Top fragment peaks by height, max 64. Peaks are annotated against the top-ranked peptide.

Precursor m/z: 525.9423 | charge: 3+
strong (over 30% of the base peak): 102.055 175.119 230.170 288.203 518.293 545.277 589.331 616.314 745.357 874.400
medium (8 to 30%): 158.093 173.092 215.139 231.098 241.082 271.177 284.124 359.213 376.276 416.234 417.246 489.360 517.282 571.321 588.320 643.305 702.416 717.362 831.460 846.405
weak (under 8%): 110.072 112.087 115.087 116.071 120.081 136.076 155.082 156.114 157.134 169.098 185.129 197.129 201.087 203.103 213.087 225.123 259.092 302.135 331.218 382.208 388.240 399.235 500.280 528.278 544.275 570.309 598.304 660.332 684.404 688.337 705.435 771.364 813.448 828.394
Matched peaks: 545.277 b3; 745.357 b5; 589.331 y5; 616.314 b4; 102.055 immonium E; 288.203 y2; 874.400 b6; 518.293 y4; 175.119 y1; 230.170 tag ion; 517.282 a3; 717.362 a5; 702.416 y6; 846.405 a6; 158.093 y1-NH3; 588.320 a4; 271.177 y2-NH3; 416.234 b2; 359.213 b1; 571.321 y5-H2O; 417.246 y3; 231.098 internal TE; 173.092 internal AT; 241.082 internal EE-H2O; 831.460 y7; 284.124 internal ATE-H2O; 155.082 internal AT-H2O; 331.218 a1; 399.235 y3-H2O; 813.448 y7-H2O; 201.087 internal EA; 157.134 internal LA-CO; 213.087 internal TE-H2O; 112.087 immonium R-NH3; 259.092 internal EE; 302.135 internal ATE; 684.404 y6-H2O; 203.103 internal TE-CO; 185.129 internal LA; 598.304 b4-H2O; 388.240 a2; 500.280 y4-H2O
Sequences that fit:
1) (+229.16)-EGEAEELATELR, probability 99%
PTMs: a TMT 6/10/11-plex tag on the N-terminus
Precursor mass error: +3.8 ppm
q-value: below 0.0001
Protein: Serine/threonine-protein kinase SBK2 (Sbk2, P0C5K1)
Protein positions: 333-344
Organism: Mus musculus
Precursor neutral mass: 1574.805 Da
Order not fixed by the main ion series: none

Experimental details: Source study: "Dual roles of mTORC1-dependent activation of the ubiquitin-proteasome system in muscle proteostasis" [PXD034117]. Taxon: Mus musculus. Conditions of this sample: material: skeletal muscle. Proteins were subjected to digestion with trypsin. Spectra from Q Exactive HF.